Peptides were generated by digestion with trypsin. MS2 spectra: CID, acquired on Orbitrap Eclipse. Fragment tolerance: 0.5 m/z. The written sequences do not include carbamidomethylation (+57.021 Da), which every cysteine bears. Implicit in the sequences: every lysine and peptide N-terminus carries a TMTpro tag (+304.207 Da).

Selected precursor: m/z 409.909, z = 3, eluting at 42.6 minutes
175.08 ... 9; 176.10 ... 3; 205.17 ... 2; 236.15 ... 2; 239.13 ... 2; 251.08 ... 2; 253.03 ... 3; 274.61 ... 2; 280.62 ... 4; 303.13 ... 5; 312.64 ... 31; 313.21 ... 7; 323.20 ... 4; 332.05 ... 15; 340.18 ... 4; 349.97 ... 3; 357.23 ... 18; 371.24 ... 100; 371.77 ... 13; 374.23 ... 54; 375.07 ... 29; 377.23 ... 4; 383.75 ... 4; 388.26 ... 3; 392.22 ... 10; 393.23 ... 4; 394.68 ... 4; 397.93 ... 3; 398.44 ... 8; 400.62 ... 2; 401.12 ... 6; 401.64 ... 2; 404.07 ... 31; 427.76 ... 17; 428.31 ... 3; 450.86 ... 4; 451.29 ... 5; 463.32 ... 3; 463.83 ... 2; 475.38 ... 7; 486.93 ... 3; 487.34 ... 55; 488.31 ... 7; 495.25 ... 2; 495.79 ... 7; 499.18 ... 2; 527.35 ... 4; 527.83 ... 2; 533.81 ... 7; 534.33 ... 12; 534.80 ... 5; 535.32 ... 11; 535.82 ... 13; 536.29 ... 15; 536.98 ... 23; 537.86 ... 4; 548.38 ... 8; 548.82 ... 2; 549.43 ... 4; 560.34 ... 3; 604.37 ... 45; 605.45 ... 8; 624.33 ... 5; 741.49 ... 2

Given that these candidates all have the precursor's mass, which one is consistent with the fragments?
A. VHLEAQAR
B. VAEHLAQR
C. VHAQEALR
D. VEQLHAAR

Pick B, VAEHLAQR. How many b and y ions match? 6 for A, 15 for B, 4 for C and 4 for D.

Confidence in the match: 99%
Fragment assignments: y1+ = 175.08, y2+ = 303.13, y5++ = 312.64, y3-NH3+ = 357.23, b4++ = 371.24, y3+ = 374.23, y6++ = 377.23, precursor-H2O+++ = 404.07, b5++ = 427.76, b6++ = 463.32, b2+ = 475.38, y4+ = 487.34, y4+ iso1 = 488.31, b7++ = 527.35, b3+ = 604.37, b3+ iso1 = 605.45, y5+ = 624.33, b4+ = 741.49